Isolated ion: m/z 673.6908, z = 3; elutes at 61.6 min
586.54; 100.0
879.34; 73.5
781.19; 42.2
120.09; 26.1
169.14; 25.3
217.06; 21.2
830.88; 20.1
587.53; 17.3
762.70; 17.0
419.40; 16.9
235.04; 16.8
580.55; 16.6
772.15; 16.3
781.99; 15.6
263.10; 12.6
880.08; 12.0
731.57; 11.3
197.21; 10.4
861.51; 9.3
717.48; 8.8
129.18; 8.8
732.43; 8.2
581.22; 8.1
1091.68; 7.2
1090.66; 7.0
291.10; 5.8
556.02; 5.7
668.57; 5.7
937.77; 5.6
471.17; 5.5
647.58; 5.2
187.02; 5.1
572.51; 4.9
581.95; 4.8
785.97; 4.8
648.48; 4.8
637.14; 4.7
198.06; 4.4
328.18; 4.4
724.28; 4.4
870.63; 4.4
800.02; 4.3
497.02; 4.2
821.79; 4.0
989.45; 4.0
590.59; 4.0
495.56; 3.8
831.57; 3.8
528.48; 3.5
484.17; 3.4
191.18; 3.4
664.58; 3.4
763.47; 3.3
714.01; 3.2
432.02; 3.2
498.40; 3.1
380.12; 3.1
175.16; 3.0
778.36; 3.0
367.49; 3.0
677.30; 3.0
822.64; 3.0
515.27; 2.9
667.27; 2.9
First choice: FDPVVNWATKVDLDKGSK (prob. 99%)
Explained intensity: 52% | Precursor neutral mass: 2018.051 Da
Assignments:
mz,ion
419.40,y4
861.51,y8
495.56,y9++
1090.66,y10
581.22,y11++
731.57,y13++
781.19,y14++
830.88,y15++
879.34,y16++
586.54,y16+++
263.10,b2
129.18,y1-H2O
772.15,y14-H2O++
120.09,imm F

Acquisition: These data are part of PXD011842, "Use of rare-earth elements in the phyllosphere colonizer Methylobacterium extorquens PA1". The sample is from Methylorubrum extorquens PA1. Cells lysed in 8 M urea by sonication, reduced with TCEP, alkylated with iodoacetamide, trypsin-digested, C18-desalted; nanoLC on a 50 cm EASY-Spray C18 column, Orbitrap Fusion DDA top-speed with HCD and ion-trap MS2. Sample conditions: strain: PA1; material: bacterial cells; setting: in planta (Arabidopsis thaliana phyllosphere). The sample was digested using trypsin. The instrument in this experiment was Orbitrap Fusion; ions were fragmented by HCD. Fragment m/z values are accurate only to about 0.5.